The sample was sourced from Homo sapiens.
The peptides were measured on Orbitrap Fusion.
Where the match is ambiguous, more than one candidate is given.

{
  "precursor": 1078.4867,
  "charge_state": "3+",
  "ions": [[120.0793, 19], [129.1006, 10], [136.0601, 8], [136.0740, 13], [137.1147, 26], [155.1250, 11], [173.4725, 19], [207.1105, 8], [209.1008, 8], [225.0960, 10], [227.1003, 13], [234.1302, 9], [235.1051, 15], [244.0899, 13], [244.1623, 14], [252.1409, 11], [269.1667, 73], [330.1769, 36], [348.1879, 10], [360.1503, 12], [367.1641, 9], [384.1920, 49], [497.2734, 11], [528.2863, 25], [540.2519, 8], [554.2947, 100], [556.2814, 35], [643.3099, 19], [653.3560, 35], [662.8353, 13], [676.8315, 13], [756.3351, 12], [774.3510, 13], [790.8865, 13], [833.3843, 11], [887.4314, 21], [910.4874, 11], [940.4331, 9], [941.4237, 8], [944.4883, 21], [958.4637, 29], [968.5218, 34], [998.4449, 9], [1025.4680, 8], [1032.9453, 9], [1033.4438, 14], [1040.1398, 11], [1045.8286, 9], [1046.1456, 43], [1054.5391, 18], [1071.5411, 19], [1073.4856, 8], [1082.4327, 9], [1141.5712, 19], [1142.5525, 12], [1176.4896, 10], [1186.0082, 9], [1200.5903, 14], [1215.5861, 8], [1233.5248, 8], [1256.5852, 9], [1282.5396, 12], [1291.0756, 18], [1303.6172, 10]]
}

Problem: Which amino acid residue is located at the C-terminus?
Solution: K (lysine).

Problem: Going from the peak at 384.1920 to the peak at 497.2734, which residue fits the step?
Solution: The gap equals 113.0814 and corresponds to leucine or isoleucine (L/I), which has a residue mass of 113.0841.

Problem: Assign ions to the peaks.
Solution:
120.08,immonium F
137.11,y1-18
155.13,y1
207.11,a2
209.10,int. AH
225.10,int. HS
235.11,b2
252.14,y2-17
269.17,y2
330.18,b3-18
348.19,b3
367.16,y3-17
384.19,y3
497.27,y4
528.29,a5
554.29,y5
556.28,b5
643.31,b6
653.36,y6
676.83,b13^2
756.34,b7-18
774.35,b7
790.89,b15^2
887.43,b8
910.49,y9
940.43,b18-98^2
958.46,b9
1032.95,y21-98^2
1033.44,y21-98^2 13C
1045.83,p-98^3
1054.54,y11
1071.54,b10
1141.57,y12
1215.59,b12
1256.59,y13

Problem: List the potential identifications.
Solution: FSLAHSMLAISGHLDS[Phospho]DDDSGSGSLVGIDNK[Label:13C(6)15N(2)], probability 95%

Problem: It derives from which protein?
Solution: TSC22 domain family protein 4 (TSC22D4, Q9Y3Q8), residues 291 to 321.

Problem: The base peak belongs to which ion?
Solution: The peak at m/z 554.2947 comes from y5, that is, the last 5 residues (GIDNK), charge 1+.

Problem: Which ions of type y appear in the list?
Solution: y1, y2, y3, y4, y5, y6, y9, y11, y12 and y13.

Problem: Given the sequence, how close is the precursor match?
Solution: The error is -2.9 ppm relative to the theoretical m/z of 1078.4898.